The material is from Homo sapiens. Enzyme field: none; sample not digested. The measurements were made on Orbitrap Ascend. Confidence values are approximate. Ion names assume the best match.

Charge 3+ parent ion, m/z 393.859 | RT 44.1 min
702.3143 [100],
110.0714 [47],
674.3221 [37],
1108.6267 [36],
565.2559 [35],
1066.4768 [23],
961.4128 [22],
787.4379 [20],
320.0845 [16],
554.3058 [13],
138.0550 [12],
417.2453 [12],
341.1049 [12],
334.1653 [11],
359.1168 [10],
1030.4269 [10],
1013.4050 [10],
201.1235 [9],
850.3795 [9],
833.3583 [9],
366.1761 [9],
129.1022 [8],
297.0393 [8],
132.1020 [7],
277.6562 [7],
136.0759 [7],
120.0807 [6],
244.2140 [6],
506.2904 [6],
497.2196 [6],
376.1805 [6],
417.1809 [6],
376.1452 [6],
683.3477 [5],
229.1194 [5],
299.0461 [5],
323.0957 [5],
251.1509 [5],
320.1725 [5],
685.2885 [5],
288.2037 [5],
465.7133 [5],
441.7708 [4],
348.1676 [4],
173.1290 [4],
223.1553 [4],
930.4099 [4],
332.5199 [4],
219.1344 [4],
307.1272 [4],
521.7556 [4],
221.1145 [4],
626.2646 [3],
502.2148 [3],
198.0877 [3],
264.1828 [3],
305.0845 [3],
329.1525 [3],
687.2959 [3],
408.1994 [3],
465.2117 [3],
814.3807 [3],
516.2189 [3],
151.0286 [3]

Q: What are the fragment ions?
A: y1 +L = 132.1020 | y2 +R = 288.2037 | y3 +E = 417.2453 | y4 +H = 554.3058 | y4^2 = 277.6562 | y5 +E = 683.3477 | y7^2 +DM = 465.2117 | y8^2 +L = 521.7556 | b2 +HL = 251.1509 | b3 +D = 366.1761 | b4 +M = 497.2196 | b5 +E = 626.2646 | b3-H2O = 348.1676 | b8-NH3^2 = 516.2189 | a2 = 223.1553 | Imm-H = 110.0714

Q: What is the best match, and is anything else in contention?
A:
- HLDMEHERL (near certain)
Looks chimeric with: RYMNHMQSL (3+, m/z 393.85): y2 = 219.1344 | b2 = 320.1725 | b4 = 565.2559 | b5 = 702.3143 | b6 = 833.3583 | b7 = 961.4128